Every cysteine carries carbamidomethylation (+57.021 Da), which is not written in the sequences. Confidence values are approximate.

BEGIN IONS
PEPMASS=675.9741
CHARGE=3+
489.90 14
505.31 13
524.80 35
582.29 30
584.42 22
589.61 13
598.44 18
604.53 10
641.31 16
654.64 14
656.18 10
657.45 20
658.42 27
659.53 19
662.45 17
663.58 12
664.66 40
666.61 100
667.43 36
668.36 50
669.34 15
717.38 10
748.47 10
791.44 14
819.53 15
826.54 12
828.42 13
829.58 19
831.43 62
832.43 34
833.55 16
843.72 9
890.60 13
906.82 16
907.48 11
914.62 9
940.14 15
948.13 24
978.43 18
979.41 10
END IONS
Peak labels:
- 505.31: y4
- 668.36: y5
- 831.43: y6
- 978.43: y7
- 489.90: y7 2+
- 604.53: y9 2+
- 826.54: y13 2+
- 890.60: y14 2+
- 948.13: y15 2+
- 748.47: b6
- 819.53: b7
- 524.80: b9 2+
- 598.44: b10 2+
- 669.34: y5 iso1
- 832.43: y6 iso1
- 979.41: y7 iso1
Peptide: MDKPEFANDFYYNMIK
Probability: 0.50
Next best: MDKPEFANDFYYNIMK (prob. 0.40)

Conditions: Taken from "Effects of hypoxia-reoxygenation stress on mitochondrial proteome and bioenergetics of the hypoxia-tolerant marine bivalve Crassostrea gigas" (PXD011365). The sample was prepared from Magallana gigas. Recorded for this sample: material: gill mitochondria; extract: phosphoprotein-enriched mitochondrial proteins. Digest: trypsin. Fragment masses are of low resolution, good to about 0.5 m/z.